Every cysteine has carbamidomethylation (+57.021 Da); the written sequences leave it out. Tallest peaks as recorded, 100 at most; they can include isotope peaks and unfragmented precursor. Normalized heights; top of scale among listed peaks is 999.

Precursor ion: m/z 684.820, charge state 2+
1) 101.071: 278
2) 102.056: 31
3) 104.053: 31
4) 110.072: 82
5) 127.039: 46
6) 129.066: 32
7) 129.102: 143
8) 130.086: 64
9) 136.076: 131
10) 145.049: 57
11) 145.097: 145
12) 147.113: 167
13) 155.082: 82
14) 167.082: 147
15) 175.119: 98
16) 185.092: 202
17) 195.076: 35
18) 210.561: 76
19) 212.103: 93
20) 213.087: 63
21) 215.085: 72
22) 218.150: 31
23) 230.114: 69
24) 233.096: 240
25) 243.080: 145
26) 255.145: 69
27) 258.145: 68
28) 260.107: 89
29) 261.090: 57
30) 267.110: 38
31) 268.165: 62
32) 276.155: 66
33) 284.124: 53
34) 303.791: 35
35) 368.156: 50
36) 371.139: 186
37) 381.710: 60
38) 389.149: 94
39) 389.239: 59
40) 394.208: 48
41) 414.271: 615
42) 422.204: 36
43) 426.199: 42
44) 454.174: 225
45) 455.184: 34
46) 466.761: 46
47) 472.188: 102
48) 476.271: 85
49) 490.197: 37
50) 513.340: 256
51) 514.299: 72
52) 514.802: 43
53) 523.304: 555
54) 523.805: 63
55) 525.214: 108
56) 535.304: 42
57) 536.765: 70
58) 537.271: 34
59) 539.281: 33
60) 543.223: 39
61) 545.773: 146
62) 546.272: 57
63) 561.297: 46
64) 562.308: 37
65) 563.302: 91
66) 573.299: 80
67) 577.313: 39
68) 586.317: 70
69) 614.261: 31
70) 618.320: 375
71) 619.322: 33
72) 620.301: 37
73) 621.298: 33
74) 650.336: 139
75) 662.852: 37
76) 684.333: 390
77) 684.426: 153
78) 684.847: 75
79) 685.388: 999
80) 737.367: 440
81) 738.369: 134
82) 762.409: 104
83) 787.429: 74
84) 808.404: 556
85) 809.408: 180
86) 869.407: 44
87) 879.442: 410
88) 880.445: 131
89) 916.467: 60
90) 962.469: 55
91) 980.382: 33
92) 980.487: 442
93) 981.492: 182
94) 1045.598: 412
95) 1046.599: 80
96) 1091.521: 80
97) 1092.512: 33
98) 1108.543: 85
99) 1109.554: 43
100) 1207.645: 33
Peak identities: 147.11 = y1 +K; 276.16 = y2 +E; 389.24 = y3 +L; 476.27 = y4 +S; 563.30 = y5 +S; 650.34 = y6 +S; 737.37 = y7 +S; 808.40 = y8 +A; 879.44 = y9 +A; 980.49 = y10 +T; 1108.54 = y11 +Q; 620.30 = y12++ +M; 261.09 = b2 +EM; 389.15 = b3 +Q; 490.20 = b4 +T; 129.10 = y1-H2O; 130.09 = y1-NH3; 258.15 = y2-H2O; 1091.52 = y11-NH3; 545.77 = y11-H2O++; 243.08 = b2-H2O; 371.14 = b3-H2O; 472.19 = b4-H2O; 543.22 = b5-H2O; 614.26 = b6-H2O; 102.06 = a1; 233.10 = a2; 212.10 = internal AAS-H2O; 230.11 = internal AAS; 101.07 = imm Q; 104.05 = imm M; 546.27 = y11-H2O++ 13C; 738.37 = y7 13C; 809.41 = y8 13C; 880.45 = y9 13C; 981.49 = y10 13C; 1109.55 = y11 13C
Best match: EMQTAASSSSLEK, high
Molecular formula: C54H93N15O24S; Monoisotopic mass: 1367.6239 Da; Share of listed intensity explained: 42%; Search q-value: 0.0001; Observed mass: 1367.625 Da; Stretches of unproven order: none

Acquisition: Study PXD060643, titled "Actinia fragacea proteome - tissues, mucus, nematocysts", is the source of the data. The sample was obtained from Actinia fragacea. Proteolysis was carried out with trypsin. Spectra were acquired by HCD fragmentation; the instrument was Q Exactive HF.